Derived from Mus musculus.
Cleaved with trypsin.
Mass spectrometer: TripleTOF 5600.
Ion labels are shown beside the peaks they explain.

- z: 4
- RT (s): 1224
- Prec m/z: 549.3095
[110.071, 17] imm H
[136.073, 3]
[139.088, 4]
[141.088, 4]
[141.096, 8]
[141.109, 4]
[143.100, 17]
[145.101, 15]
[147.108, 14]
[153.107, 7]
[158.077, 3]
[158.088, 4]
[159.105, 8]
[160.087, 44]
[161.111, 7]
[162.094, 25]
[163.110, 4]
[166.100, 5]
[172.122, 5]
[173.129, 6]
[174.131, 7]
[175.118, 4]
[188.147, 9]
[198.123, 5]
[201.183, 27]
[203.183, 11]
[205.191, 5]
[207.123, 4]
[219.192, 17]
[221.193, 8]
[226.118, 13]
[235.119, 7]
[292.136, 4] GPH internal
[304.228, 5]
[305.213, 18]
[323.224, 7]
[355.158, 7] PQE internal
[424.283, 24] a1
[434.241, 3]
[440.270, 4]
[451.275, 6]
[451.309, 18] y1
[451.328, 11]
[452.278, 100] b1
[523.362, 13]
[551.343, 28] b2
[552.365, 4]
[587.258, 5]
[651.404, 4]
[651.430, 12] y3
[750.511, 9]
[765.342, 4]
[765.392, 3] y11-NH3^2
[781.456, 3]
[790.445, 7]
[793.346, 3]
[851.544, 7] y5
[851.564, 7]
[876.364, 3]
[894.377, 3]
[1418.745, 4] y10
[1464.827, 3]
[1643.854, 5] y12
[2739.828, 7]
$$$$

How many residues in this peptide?
Length: 14 residues.

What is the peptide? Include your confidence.
[+304.2054]-FVPQEM[+15.9949]GPHTVTVK[+304.2054]
Est. probability: 98%

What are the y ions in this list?
y1, y3, y5, y10 and y12.

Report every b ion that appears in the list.
b1 and b2.

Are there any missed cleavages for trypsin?
The peptide contains none.